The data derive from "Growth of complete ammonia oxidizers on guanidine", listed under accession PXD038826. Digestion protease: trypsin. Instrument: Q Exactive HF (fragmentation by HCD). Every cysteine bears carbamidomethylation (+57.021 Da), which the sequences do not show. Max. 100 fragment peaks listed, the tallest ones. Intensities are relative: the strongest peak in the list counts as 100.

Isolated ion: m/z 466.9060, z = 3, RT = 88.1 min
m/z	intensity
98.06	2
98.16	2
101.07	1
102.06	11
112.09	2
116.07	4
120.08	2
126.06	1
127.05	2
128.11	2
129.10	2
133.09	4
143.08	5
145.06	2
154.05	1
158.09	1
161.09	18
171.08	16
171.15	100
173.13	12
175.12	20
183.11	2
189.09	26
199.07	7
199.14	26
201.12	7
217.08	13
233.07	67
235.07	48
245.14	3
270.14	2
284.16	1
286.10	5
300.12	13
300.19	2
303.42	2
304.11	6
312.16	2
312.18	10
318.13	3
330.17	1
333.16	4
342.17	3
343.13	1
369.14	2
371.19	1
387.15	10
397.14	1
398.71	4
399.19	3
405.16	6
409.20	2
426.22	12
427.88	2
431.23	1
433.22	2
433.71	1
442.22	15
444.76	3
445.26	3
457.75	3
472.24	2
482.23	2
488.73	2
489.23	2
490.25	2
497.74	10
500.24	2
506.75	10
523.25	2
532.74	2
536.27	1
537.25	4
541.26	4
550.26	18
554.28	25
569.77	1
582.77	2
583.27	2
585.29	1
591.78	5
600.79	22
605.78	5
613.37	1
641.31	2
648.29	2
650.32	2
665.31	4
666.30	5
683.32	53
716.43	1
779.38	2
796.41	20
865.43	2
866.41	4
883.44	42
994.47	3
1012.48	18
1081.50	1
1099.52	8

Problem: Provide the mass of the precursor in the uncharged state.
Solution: Neutral mass: 1397.696 Da; formula: (m/z − 1.00728) × 3.

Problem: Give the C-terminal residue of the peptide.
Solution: R = arginine.

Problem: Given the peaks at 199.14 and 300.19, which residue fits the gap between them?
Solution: Subtraction gives 101.05, which matches the residue mass of threonine (T) (101.05).

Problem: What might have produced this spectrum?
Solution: VVTSESIEQNHR
How sure: 99%

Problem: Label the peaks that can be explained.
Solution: 101.07 -> Imm-Q | 102.06 -> Imm-E | 112.09 -> Imm-R-NH3 | 158.09 -> y(1)-NH3 | 161.09 -> internal TS-CO | 171.08 -> internal TS-H2O | 171.15 -> a(2) | 173.13 -> internal VT-CO | 175.12 -> y(1) | 183.11 -> internal VT-H2O | 189.09 -> internal TS | 199.07 -> internal SE-H2O | 199.14 -> b(2) | 201.12 -> internal VT | 217.08 -> internal SE | 286.10 -> internal SES-H2O | 300.12 -> internal TSE-H2O | 300.19 -> b(3) | 304.11 -> internal SES | 312.16 -> internal ESI-H2O | 312.18 -> y(2) | 318.13 -> internal TSE | 330.17 -> internal ESI | 333.16 -> y(5)-H2O++ | 342.17 -> y(5)++ | 371.19 -> internal IEQ | 398.71 -> y(6)++ | 405.16 -> internal TSES | 409.20 -> y(3)-NH3 | 426.22 -> y(3) | 433.22 -> y(7)-H2O++ | 433.71 -> y(7)-NH3++ | 442.22 -> y(7)++ | 497.74 -> y(8)-H2O++ | 506.75 -> y(8)++ | 536.27 -> y(4)-H2O | 537.25 -> y(4)-NH3 | 541.26 -> y(9)-H2O++ | 550.26 -> y(9)++ | 554.28 -> y(4) | 585.29 -> b(6)-H2O | 591.78 -> y(10)-H2O++ | 600.79 -> y(10)++ | 641.31 -> y(11)-H2O++ | 650.32 -> y(11)++ | 665.31 -> y(5)-H2O | 666.30 -> y(5)-NH3 | 683.32 -> y(5) | 779.38 -> y(6)-NH3 | 796.41 -> y(6) | 865.43 -> y(7)-H2O | 866.41 -> y(7)-NH3 | 883.44 -> y(7) | 994.47 -> y(8)-H2O | 1012.48 -> y(8) | 1081.50 -> y(9)-H2O | 1099.52 -> y(9)

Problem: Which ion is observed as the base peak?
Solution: At m/z 171.15 the ion is a(2), which denotes the first 2 residues (VV), charge 1+, minus CO.

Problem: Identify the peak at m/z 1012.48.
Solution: m/z 1012.48 corresponds to y(8), i.e. the last 8 residues (ESIEQNHR), charge 1+.